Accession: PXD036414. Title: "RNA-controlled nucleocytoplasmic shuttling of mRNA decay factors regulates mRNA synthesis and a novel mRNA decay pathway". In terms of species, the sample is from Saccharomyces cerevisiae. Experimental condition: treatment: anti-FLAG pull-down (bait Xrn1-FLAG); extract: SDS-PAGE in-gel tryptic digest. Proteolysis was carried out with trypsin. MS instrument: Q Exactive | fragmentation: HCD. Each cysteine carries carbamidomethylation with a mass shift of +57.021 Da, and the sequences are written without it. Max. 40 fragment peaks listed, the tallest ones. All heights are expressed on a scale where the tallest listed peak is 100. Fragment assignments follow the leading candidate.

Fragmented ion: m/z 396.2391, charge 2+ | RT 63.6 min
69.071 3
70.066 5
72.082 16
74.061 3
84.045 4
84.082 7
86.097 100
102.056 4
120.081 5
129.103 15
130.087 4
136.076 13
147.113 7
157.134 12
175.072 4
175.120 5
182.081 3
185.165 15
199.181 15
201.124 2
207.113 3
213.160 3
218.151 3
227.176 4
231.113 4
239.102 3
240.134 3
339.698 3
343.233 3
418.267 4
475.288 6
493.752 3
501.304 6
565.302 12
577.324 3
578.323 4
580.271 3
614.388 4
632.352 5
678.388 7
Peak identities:
Imm-K-NH3	84.082
Imm-L/I	86.097
y1-H2O	129.103
y1-NH3	130.087
y1	147.113
a2	199.181
y2-NH3	201.124
y2	218.151
b2	227.176
y6^2+	339.698
y4	418.267
y5-CH4SO	501.304
y5	565.302
y6-CH4SO	614.388
y6	678.388
Plausible peptides:
  ILM(+15.99)SLAK, 0.98
Chemical formula: C35H66N8O10S | Bonds covered: 5 of 6 | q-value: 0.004 | Protein: High-affinity glutamine permease (GNP1, P48813) | Position in protein: 459-465 | Observed mass: 790.464 Da | Order not shown by the fragments: S4-L5